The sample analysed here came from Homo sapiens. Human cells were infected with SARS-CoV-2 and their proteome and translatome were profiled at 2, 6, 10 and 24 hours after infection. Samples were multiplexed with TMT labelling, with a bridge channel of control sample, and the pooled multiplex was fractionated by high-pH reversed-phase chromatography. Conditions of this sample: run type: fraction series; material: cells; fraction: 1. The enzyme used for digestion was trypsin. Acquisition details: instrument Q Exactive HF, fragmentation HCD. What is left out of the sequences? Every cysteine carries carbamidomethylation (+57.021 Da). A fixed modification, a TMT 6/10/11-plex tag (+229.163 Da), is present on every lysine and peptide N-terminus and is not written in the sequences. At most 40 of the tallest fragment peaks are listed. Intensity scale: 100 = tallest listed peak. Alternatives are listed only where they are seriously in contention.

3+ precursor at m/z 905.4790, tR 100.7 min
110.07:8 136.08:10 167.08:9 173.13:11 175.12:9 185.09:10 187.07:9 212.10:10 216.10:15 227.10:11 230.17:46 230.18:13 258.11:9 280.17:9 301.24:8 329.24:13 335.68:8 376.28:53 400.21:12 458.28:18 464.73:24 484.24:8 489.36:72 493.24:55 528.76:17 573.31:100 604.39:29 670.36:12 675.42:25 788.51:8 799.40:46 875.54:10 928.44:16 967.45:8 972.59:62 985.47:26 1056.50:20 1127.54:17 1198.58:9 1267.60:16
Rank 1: VEDPEEGAAASISQEPSLADIK (99%)
PTMs: only the fixed ones | Intensity explained: 79% | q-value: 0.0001 | Observed mass: 2713.415 Da | Residues whose order the peaks leave open: S11-E15
Fragment ions:
110.07 8 unassigned
136.08 10 unassigned
167.08 9 PS-H2O internal
173.13 11 unassigned
175.12 9 unassigned
185.09 10 PS internal
187.07 9 EG internal
212.10 10 unassigned
216.10 15 SQ internal
227.10 11 PE internal
230.17 46 intact tag
230.18 13 unassigned
258.11 9 QE internal
280.17 9 unassigned
301.24 8 a1+
329.24 13 b1+
335.68 8 unassigned
376.28 53 y1+
400.21 12 unassigned
458.28 18 b2+
464.73 24 unassigned
484.24 8 PSLAD internal
489.36 72 y2+
493.24 55 unassigned
528.76 17 unassigned
573.31 100 b3+
604.39 29 y3+
670.36 12 b4+
675.42 25 y4+
788.51 8 y5+
799.40 46 b5+
875.54 10 y6+
928.44 16 b6+
967.45 8 b7-H2O+
972.59 62 y7+
985.47 26 b7+
1056.50 20 b8+
1127.54 17 b9+
1198.58 9 b10+
1267.60 16 b11-H2O+